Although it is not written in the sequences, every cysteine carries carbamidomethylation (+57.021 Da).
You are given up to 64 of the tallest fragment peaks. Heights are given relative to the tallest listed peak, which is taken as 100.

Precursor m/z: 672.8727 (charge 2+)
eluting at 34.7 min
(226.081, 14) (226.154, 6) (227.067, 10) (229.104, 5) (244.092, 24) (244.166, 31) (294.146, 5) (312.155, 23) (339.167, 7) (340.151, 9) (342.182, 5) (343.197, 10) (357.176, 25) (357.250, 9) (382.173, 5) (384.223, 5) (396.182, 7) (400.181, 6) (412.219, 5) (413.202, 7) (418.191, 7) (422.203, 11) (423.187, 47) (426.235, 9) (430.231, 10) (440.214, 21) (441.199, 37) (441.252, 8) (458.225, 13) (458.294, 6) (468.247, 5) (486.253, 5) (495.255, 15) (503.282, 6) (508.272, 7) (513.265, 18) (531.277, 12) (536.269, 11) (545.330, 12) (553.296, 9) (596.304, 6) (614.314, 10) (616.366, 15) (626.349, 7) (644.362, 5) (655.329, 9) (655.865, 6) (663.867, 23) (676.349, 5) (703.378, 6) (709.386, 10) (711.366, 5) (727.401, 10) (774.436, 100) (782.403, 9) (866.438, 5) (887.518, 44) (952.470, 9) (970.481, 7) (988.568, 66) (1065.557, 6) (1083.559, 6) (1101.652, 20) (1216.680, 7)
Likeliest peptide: QDITITGASTLPK 0.99
Elemental formula: C58H101N15O21
Cleavages seen: 10 of 12
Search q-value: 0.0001
Neutral mass: 1343.731 Da
What each peak is:
774.436	y8+
988.568	y10+
887.518	y9+
441.199	b4-NH3+
244.166	y2+
357.176	b3+
244.092	b2+
663.867	precursor-H2O++
440.214	b4-H2O+
1101.652	y11+
616.366	y6+
226.081	b2-H2O+
458.225	b4+
545.330	y5+
430.231	a4+
227.067	b2-NH3+
343.197	int(ITGA)
340.151	b3-NH3+
357.250	y3+
553.296	b5-H2O+
782.403	b8-H2O+
655.329	b6-NH3+
339.167	b3-H2O+
970.481	b10-H2O+
1216.680	y12+
458.294	y4+
1083.559	b11-H2O+
226.154	y2-H2O+
711.366	b7-H2O+

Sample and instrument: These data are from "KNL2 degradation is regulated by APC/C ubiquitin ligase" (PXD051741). organism=Arabidopsis thaliana. Conditions of this sample: extract: IgG bead affinity purification, in-gel tryptic digest. Peptides were generated by digestion with trypsin. The measurements were made on maXis.